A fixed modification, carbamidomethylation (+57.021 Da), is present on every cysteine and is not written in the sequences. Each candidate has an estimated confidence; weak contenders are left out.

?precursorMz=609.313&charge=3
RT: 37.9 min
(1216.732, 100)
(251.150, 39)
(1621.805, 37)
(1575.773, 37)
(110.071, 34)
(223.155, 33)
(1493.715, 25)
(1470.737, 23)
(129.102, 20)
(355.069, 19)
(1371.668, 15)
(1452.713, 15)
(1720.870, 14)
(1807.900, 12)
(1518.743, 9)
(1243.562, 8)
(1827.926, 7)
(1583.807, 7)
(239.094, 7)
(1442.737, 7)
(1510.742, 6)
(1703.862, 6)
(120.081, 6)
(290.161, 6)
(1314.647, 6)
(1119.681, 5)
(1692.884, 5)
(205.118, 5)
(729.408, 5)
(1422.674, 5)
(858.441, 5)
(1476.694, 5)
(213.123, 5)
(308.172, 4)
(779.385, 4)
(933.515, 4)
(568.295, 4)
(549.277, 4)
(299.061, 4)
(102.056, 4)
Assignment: HLGPGSSQEMERLAKVS, very high, 99%
Modified residues: none; Molecular formula: C76H128N24O26S; Monoisotopic mass: 1824.9152 Da; Source protein: Secretogranin-2 (Scg2, Q03517); Location: 550-566; Protein's organism: Mus musculus; Measured neutral mass: 1824.917 Da; Order not fixed by the main ion series: H1-L2, P4-S6, S7-E9, M10-L13
Peak annotations:
| m/z | ion |
|---|---|
| 205.118 | y2 |
| 933.515 | y8 |
| 1518.743 | y14 |
| 1575.773 | y15 |
| 251.150 | b2 |
| 308.172 | b3 |
| 549.277 | b6 |
| 1422.674 | b13 |
| 1493.715 | b14 |
| 1621.805 | b15 |
| 1720.870 | b16 |
| 779.385 | y15-H2O++ |
| 290.161 | b3-H2O |
| 1476.694 | b14-NH3 |
| 1703.862 | b16-NH3 |
| 223.155 | a2 |
| 1692.884 | a16 |
| 102.056 | imm E |
| 110.071 | imm H |

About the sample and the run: The study covers Homo sapiens and Mus musculus. Digestion enzyme: none used. Analysis was carried out on Q Exactive.